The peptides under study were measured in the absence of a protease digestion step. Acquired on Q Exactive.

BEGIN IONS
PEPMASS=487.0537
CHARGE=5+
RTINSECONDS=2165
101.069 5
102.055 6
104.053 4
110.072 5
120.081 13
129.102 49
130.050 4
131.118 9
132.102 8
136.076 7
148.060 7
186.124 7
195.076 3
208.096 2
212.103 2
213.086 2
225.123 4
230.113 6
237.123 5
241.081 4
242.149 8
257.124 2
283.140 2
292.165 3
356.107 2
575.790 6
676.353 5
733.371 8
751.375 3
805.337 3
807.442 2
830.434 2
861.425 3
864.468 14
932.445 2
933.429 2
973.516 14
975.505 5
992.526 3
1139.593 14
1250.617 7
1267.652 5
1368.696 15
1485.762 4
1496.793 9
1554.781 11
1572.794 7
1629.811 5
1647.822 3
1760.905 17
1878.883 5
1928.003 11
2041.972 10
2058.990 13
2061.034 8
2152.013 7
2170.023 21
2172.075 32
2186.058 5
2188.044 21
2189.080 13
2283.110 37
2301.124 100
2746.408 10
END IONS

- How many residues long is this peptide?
  20 residues long.

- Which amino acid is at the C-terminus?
  L/I (leucine or isoleucine).

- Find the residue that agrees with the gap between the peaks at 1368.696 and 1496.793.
  Subtraction gives 128.097, which matches the residue mass of lysine (K) (128.095).

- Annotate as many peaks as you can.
  - y1, 132.102
- y6, 807.442
- y7, 864.468
- y8, 992.526
- y9, 1139.593
- y10, 1267.652
- y11, 1368.696
- y12, 1496.793
- y13++, 830.434
- y14, 1760.905
- y16++, 973.516
- y17, 2061.034
- b2, 242.149
- y8-NH3, 975.505
- y10-NH3, 1250.617
- y16-H2O, 1928.003
- y19-NH3, 2301.124
- b2-NH3, 225.123
- b19-NH3, 2283.110
- internal-GK, 186.124
- internal-TQ-H2O, 212.103
- internal-TQ, 230.113
- internal-YK, 292.165
- imm E, 102.055
- imm F, 120.081
- imm Y, 136.076

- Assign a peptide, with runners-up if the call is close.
  * LQEDGKTYKTQFQGNNRYKL	0.99

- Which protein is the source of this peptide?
  Odorant-binding protein 1a (Obp1a, Q9D3H2), residues 78 to 97.